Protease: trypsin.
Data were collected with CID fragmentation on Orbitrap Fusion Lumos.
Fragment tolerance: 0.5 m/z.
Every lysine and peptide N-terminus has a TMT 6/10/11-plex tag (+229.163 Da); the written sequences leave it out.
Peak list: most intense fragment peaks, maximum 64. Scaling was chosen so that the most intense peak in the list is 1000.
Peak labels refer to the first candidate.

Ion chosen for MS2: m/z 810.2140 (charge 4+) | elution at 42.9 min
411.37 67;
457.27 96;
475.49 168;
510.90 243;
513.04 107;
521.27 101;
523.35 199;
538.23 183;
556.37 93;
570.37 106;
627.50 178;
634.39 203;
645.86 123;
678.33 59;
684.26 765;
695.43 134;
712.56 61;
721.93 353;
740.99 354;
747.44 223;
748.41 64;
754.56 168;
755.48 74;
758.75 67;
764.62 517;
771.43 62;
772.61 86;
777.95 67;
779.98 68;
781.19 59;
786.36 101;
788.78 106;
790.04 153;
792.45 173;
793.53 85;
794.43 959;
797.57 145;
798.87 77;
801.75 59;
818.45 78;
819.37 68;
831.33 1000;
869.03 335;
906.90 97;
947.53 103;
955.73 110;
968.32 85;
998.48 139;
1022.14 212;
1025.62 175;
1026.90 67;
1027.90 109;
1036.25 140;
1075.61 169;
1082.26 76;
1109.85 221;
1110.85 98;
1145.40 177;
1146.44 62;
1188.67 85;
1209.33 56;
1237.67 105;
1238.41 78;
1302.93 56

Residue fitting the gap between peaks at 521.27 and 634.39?
The gap equals 113.12 and corresponds to leucine or isoleucine (L/I), which has a residue mass of 113.08.

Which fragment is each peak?
y(4)	521.27
y(5) +I	634.39
y(6) +L	747.44
y(7) +A	818.45
y(8) +E	947.53
y(10) +GA	1075.61
y(11) +L	1188.67
y(17)++	1036.25
y(18)++ +F	1109.85
y(19)++ +A	1145.40
y(20)++ +Q	1209.33
b(2) +NL	457.27
b(3) +V	556.37
b(4) +A	627.50
b(6)++ +HG	411.37
b(7)++ +Q	475.49
b(8)++ +A	510.90
b(14)++	968.32
b(15)++ +D	1025.62
b(15)+++	684.26
b(16)++ +L	1082.26
b(16)+++	721.93
b(17)+++ +G	740.99
b(20)+++ +AEA	831.33
b(21)++ +L	1302.93
b(21)+++	869.03
b(22)+++ +I	906.90
b(24)+++ +M(ox)Q	998.48
b(25)+++ +A	1022.14
b(5) or b(18)+++	764.62
b(10)-NH3 or y(21)++	1237.67
y(6) isotope	748.41

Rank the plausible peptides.
NLVAHGQAFSKPILDLGAEALIM(ox)QAR
Estimated confidence: near certain, 99%

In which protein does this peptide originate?
Armadillo repeat-containing protein 6 (ARMC6, Q6NXE6), residues 440 to 465.

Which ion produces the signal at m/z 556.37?
The peak at m/z 556.37 is b(3): the first 3 residues (NLV), charge 1+.